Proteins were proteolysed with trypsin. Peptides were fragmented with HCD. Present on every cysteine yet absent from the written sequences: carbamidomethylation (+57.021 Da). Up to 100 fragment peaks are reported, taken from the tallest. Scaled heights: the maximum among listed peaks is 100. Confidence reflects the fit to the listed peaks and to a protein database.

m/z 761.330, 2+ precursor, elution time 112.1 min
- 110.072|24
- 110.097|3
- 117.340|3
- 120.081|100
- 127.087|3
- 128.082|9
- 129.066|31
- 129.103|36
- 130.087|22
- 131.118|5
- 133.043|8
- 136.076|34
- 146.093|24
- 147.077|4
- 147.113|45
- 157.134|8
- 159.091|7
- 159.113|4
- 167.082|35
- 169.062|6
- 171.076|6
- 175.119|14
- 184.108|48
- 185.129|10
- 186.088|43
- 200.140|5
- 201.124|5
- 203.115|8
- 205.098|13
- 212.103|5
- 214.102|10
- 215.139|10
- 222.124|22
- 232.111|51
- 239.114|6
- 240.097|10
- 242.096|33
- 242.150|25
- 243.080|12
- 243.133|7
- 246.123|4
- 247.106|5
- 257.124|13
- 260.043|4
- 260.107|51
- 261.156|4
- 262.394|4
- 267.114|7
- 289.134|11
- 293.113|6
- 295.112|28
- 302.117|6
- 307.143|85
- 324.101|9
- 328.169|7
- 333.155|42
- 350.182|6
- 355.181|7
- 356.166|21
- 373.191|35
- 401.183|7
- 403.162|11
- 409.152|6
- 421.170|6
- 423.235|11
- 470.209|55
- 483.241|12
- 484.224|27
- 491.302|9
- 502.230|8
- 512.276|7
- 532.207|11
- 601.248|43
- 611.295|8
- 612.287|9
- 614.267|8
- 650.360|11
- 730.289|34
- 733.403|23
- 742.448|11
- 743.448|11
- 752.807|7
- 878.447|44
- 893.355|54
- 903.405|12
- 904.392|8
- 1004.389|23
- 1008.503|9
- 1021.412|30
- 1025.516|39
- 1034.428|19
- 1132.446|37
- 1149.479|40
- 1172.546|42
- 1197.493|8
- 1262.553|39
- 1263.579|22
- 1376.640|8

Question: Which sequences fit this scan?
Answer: QMIQQYEMYCK [99%]

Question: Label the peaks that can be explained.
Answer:
129.10 → y1-H2O
130.09 → y1-NH3
133.04 → immonium C(cam)
136.08 → immonium Y
147.11 → y1
232.11 → a2
242.10 → b2-H2O
242.15 → internal-IQ
243.08 → b2-NH3
257.12 → internal-QQ
260.11 → b2
267.11 → internal-MY-CO
289.13 → y2-H2O
293.11 → internal-YE
295.11 → internal-MY
307.14 → y2
324.10 → internal-YC
355.18 → b3-H2O
356.17 → b3-NH3
373.19 → b3
403.16 → internal-QYE-H2O
421.17 → internal-QYE
470.21 → y3
483.24 → b4-H2O
484.22 → b4-NH3
601.25 → y4
611.30 → b5-H2O
612.29 → b5-NH3
730.29 → y5
893.36 → y6
903.41 → b7-H2O
904.39 → b7-NH3
1004.39 → y7-NH3
1021.41 → y7
1132.45 → y8-NH3
1149.48 → y8
1262.55 → y9

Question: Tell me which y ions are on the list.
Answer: y1, y2, y3, y4, y5, y6, y7, y8 and y9.

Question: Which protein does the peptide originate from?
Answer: Chromodomain-helicase-DNA-binding protein 8 (CHD8, Q9HCK8), residues 897 to 907.

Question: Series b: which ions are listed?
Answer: b2 and b3.